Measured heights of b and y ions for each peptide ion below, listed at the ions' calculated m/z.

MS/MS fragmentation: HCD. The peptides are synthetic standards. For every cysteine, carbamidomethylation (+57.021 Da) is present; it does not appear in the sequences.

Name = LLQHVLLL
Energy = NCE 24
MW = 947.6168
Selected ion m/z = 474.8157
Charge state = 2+
132.102 [370] = y(1)
227.175 [110] = b(2)
245.186 [320] = y(2)
296.184 [20] = b(5)++
352.726 [170] = b(6)++
358.270 [10] = y(3)
409.268 [140] = b(7)++
492.293 [30] = b(4)
591.361 [240] = b(5)
594.397 [20] = y(5)
704.445 [999] = b(6)
722.456 [130] = y(6)
817.529 [609] = b(7)
835.540 [50] = y(7)
$$$$

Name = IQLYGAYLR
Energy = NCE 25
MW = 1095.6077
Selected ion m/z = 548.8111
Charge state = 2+
175.119 [20] = y(1)
242.150 [659] = b(2)
288.203 [10] = y(2)
355.234 [180] = b(3)
371.698 [30] = y(6)++
451.266 [40] = y(3)
492.269 [60] = y(8)++
518.297 [20] = b(4)
522.303 [30] = y(4)
579.325 [260] = y(5)
742.388 [450] = y(6)
855.472 [999] = y(7)
983.531 [50] = y(8)
$$$$

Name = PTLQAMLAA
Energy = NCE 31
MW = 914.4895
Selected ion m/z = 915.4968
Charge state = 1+
199.108 [290] = b(2)
312.192 [290] = b(3)
440.250 [809] = b(4)
476.254 [100] = y(5)
511.287 [999] = b(5)
642.328 [689] = b(6)
755.412 [270] = b(7)
826.449 [80] = b(8)
$$$$

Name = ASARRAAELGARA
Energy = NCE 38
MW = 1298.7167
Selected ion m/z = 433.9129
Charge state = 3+
159.076 [280] = b(2)
246.156 [80] = y(2)
271.662 [280] = b(5)++
307.180 [80] = b(6)++
317.193 [160] = y(3)
342.699 [80] = b(7)++
374.215 [999] = y(4)
407.220 [280] = b(8)++
457.762 [200] = y(9)++
463.762 [80] = b(9)++
487.299 [719] = y(5)
492.273 [879] = b(10)++
527.791 [480] = b(11)++
571.331 [400] = y(11)++
613.353 [80] = b(6)
616.341 [320] = y(6)
687.378 [480] = y(7)
758.416 [240] = y(8)
$$$$

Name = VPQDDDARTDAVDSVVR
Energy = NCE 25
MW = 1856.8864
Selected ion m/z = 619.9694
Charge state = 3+
175.119 [55] = y(1)
197.128 [166] = b(2)
460.288 [111] = y(4)
575.315 [55] = y(5)
594.820 [999] = y(11)++
652.334 [111] = y(12)++
670.268 [166] = b(6)
709.847 [111] = y(13)++
767.361 [333] = y(14)++
831.390 [555] = y(15)++
879.916 [333] = y(16)++
$$$$

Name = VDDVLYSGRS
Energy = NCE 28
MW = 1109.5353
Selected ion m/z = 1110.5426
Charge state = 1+
262.151 [10] = y(2)
319.172 [50] = y(3)
330.130 [80] = b(3)
406.204 [40] = y(4)
429.198 [110] = b(4)
542.282 [90] = b(5)
569.268 [40] = y(5)
682.352 [50] = y(6)
705.345 [60] = b(6)
781.420 [969] = y(7)
792.377 [20] = b(7)
896.447 [999] = y(8)
1005.500 [190] = b(9)
$$$$

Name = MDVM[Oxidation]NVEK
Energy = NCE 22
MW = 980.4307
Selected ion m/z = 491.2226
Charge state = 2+
147.113 [180] = y(1)
247.075 [719] = b(2)
276.155 [150] = y(2)
346.143 [140] = b(3)
368.189 [250] = y(6)++
375.224 [30] = y(3)
425.702 [50] = y(7)++
489.267 [180] = y(4)
493.179 [80] = b(4)
607.221 [20] = b(5)
636.302 [400] = y(5)
706.290 [60] = b(6)
735.371 [739] = y(6)
835.332 [60] = b(7)
850.398 [999] = y(7)
$$$$

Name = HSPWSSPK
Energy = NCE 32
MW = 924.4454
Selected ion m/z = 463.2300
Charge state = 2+
147.113 [80] = y(1)
225.098 [999] = b(2)
244.166 [470] = y(2)
254.619 [10] = b(4)++
331.198 [130] = y(3)
351.184 [30] = y(6)++
394.701 [20] = y(7)++
418.230 [120] = y(4)
508.230 [30] = b(4)
595.262 [10] = b(5)
604.309 [80] = y(5)
682.294 [50] = b(6)
701.362 [879] = y(6)
779.347 [20] = b(7)
788.394 [360] = y(7)
$$$$